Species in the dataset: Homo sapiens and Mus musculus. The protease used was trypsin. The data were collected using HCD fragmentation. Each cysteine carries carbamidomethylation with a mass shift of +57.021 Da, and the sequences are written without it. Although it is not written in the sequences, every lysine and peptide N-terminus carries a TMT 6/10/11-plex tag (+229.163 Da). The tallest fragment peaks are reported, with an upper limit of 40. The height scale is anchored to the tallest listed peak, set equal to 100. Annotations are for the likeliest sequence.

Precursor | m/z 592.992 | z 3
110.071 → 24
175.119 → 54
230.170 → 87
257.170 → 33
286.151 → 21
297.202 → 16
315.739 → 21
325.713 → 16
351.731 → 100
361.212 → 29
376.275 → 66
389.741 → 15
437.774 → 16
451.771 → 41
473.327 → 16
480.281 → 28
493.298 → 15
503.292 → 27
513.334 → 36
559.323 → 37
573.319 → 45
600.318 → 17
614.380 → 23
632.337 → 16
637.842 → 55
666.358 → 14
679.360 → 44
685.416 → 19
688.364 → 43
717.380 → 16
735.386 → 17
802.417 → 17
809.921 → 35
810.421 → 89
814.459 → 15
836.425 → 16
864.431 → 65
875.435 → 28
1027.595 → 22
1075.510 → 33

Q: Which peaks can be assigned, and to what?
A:
175.12	y1
503.29	y4
632.34	y5
875.44	y7
1075.51	y9
351.73	b2++
451.77	b4++
480.28	b5++
573.32	b6++
637.84	b7++
688.36	b8++
286.15	y2-NH3
679.36	b8-H2O++
230.17	cleaved tag

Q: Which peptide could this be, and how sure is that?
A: KDAEGWETVQR
Conf.: almost certain

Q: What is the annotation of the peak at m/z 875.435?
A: What appears at m/z 875.435 is y7, namely the last 7 residues (GWETVQR), charge 1+.

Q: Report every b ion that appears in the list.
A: b2, b4, b5, b6, b7 and b8.

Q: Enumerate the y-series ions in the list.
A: y1, y4, y5, y7 and y9.

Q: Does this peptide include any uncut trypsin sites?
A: Yes: after K1 (1 in all).